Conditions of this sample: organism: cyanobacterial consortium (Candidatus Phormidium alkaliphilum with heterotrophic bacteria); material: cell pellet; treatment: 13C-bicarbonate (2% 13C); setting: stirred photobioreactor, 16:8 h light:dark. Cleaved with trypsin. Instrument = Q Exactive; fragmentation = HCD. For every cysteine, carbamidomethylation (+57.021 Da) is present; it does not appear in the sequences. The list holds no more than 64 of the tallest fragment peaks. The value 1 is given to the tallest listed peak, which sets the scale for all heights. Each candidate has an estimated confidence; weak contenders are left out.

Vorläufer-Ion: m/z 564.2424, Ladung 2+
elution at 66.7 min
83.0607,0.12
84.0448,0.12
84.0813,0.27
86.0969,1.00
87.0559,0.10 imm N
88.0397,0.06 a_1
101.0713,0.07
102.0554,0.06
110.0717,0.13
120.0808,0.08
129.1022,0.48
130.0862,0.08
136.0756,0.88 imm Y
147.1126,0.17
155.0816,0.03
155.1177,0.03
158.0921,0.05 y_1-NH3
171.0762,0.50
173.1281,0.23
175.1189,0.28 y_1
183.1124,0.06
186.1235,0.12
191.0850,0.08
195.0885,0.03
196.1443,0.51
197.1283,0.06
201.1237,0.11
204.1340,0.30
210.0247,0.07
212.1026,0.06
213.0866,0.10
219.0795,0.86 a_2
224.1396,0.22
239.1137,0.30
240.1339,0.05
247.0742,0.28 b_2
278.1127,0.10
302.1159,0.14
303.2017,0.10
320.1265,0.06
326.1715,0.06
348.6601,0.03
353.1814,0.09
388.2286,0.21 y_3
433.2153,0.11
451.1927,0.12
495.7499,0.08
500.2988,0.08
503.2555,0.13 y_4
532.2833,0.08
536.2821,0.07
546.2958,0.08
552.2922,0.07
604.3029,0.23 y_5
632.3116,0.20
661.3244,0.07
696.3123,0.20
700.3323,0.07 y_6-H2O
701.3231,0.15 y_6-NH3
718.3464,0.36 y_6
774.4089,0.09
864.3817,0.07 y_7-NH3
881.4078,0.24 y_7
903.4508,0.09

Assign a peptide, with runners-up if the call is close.
- DMYNTDVNR [99%]